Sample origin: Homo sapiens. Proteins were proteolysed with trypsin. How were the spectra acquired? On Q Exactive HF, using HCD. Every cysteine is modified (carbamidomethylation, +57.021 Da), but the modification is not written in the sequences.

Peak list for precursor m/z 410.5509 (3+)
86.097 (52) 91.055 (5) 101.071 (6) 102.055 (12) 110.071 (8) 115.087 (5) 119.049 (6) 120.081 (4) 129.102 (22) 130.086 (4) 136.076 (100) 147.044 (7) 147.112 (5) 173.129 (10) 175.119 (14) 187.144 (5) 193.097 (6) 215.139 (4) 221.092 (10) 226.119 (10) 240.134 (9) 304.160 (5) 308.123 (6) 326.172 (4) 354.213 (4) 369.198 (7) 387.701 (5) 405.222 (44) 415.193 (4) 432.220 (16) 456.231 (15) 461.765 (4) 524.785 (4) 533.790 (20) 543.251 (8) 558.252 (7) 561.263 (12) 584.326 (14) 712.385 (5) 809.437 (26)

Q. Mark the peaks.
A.
y(1) +R 175.12
y(3) +HG 369.20
y(4) +S 456.23
y(5) +K 584.33
y(6) +Q 712.39
y(7) +P 809.44
y(7)^2+ 405.22
y(8)^2+ +L 461.77
y(10)^2+ +GS 533.79
b(2) +YG 221.09
b(3) +S 308.12
y(10)-H2O^2+ 524.79
a(2) 193.10
PQ internal 226.12
PQK internal 354.21
L/I immonium 86.10
Q immonium 101.07
H immonium 110.07
Y immonium 136.08

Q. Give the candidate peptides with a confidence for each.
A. YGSLPQKSHGR [firm]

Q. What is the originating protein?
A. Myelin basic protein (MBP, P02686), residues 203 to 213.

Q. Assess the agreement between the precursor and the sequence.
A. Error in ppm: -0.3 (calculated m/z 410.5510).

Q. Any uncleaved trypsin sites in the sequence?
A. Yes, 1: after K7.

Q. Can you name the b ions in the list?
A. b2 and b3.